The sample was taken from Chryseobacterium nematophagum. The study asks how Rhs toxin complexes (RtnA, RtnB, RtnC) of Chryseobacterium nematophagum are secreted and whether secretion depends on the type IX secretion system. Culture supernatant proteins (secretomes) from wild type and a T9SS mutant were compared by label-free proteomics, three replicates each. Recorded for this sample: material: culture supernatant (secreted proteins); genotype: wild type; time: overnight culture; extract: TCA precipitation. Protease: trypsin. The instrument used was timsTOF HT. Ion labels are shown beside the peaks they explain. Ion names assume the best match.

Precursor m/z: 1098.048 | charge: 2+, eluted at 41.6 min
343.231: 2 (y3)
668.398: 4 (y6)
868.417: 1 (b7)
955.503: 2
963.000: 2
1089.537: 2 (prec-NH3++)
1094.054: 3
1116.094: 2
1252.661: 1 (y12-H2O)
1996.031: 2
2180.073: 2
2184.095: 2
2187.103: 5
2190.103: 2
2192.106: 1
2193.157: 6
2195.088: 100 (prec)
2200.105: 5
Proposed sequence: VWM[Oxidation]AHNLGADTSLDPDIPVK
Confidence in the match: low
Not ruled out: nothing close